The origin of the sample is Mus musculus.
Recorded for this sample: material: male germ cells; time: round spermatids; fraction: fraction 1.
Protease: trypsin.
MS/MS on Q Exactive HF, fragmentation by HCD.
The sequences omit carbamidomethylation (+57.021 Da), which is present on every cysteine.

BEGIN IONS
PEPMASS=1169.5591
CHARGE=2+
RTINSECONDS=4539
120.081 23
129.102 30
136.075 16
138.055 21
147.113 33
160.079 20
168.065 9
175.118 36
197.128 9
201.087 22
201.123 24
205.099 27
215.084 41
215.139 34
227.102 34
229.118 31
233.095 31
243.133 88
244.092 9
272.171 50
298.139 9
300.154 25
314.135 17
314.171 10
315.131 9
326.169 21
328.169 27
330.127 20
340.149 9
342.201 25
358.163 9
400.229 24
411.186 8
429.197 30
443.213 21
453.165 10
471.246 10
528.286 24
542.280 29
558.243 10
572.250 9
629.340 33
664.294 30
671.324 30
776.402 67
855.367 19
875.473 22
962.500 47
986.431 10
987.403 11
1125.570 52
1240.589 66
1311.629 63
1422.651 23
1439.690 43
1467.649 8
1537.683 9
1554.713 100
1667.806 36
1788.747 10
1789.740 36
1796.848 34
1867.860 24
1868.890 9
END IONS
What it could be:
1. LEVEAEIDQADYSVFTQQPR (99%)
PTMs: none | Precursor mass error: -3.8 ppm | Share of listed intensity explained: 70% | Cleavages seen: 18 of 19 | Protein's organism: Mus musculus
Annotation:
  120.081 imm(F)
  136.075 imm(Y)
  175.118 y1
  201.087 EA internal
  201.123 EV-CO internal
  215.139 a2
  229.118 EV internal
  243.133 b2
  244.092 DQ internal
  272.171 y2
  300.154 VEA internal
  314.171 AEI internal
  315.131 DQA internal
  330.127 EAE internal
  342.201 b3
  400.229 y3
  429.197 EVEA internal
  443.213 EAEI internal
  471.246 b4
  528.286 y4
  542.280 b5
  629.340 y5
  671.324 b6
  776.402 y6
  875.473 y7
  962.500 y8
  1125.570 y9
  1240.589 y10
  1311.629 y11
  1422.651 y12-NH3
  1439.690 y12
  1537.683 y13-NH3
  1554.713 y13
  1667.806 y14
  1796.848 y15
  1867.860 y16